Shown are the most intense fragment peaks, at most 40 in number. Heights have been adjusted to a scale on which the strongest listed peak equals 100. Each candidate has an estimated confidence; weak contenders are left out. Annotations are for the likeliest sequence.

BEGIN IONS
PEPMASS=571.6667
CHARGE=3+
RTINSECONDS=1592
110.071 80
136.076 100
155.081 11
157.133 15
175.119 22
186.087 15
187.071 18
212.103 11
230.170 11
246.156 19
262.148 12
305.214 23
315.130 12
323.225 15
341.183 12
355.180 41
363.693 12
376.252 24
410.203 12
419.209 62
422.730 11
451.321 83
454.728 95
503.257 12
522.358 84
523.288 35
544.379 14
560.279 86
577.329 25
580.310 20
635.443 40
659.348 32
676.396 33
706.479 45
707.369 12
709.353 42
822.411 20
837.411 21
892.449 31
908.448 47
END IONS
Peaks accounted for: tag ion at 305.214, GEQ internal at 315.130, b(1) at 376.252, y(1) at 451.321, y(2) at 522.358, b(2) at 523.288, b(3) at 580.310, y(3) at 635.443, y(4) at 706.479, b(4) at 709.353, b(5) at 837.411, b(6) at 908.448
Top hit: (tmtpro)-AM(ox)GEQAVALAK(tmtpro), 99%
PTMs: a TMTpro tag on the N-terminus, oxidation on M2 and a TMTpro tag on K11; Matched intensity: 36%; Bond coverage: 10 of 10; From protein: Propionyl-CoA carboxylase alpha chain, mitochondrial (Pcca, Q91ZA3); Protein positions: 311-321; Organism: Mus musculus; Measured neutral mass: 1711.978 Da; Termini: one end was not made by the enzyme; Order taken from the database: none

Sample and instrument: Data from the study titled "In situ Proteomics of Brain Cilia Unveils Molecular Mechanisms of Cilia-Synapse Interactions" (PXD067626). The sample was obtained from Mus musculus. Conditions of this sample: extract: streptavidin-enriched biotinylated proteins; fraction: fraction 5. Enzymatic digestion was performed using trypsin. Fragment ions were generated by HCD.